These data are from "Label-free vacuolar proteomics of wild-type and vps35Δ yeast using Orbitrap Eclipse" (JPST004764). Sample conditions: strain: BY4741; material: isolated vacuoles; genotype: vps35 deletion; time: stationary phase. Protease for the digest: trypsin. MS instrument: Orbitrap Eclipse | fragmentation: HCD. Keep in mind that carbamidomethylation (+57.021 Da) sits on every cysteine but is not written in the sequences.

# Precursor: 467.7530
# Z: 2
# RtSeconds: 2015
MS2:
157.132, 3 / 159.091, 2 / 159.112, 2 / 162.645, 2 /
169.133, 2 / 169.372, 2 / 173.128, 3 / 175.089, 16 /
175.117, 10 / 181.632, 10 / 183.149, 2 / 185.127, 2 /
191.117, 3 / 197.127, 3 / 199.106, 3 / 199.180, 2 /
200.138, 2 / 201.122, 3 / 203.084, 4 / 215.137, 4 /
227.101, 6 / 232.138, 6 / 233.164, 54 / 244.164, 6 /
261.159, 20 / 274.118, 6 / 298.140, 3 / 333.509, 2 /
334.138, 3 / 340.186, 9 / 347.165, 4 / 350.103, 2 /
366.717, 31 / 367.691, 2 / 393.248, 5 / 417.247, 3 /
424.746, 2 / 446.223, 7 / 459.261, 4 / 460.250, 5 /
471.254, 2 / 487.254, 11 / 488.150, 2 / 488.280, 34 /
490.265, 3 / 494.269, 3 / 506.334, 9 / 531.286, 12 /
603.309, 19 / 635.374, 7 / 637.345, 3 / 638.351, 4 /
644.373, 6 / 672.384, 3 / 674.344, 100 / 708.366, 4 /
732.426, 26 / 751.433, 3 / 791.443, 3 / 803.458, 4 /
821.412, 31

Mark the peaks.
175.117 [y_1], 417.247 [y_3], 488.280 [y_4], 603.309 [y_5], 674.344 [y_6], 821.412 [y_7], 261.159 [b_2], 471.254 [y_4-NH3], 233.164 [a_2], 157.132 [int AL-CO], 185.127 [int AL], 334.138 [int FAD]

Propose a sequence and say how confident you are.
LFADALER
Conf.: confident
Could also be: none

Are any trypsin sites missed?
The peptide contains none.